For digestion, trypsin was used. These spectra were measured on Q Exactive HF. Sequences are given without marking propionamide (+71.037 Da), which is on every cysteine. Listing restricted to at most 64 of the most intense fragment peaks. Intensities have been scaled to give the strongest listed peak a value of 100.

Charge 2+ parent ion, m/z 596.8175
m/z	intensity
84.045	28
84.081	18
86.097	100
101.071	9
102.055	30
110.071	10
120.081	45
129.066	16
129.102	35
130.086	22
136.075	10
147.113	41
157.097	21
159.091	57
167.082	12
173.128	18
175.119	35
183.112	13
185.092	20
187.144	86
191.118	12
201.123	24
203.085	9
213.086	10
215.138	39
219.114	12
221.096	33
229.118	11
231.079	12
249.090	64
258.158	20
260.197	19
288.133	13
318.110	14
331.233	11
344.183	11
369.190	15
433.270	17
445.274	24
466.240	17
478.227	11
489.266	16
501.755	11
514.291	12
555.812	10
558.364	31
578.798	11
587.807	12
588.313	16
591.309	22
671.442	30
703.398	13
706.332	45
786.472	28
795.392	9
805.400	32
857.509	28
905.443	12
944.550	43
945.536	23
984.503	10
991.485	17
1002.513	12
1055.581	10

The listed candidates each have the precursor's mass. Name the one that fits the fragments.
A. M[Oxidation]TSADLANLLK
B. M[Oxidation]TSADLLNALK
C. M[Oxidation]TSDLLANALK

Candidate B, M[Oxidation]TSADLLNALK.

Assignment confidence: 99%
Marked peaks: imm(K-NH3) (84.081), imm(L/I) (86.097), y1-H2O (129.102), y1-NH3 (130.086), y1 (147.113), b2-CH4SO (185.092), a2 (221.096), b2-H2O (231.079), b2 (249.090), y2 (260.197), b3-H2O (318.110), y3 (331.233), y4 (445.274), y10-H2O^2+ (514.291), y5 (558.364), prec-H2O^2+ (587.807), prec-H2O^2+ isotope (588.313), y6 (671.442), y7 (786.472), y8 (857.509), y9 (944.550)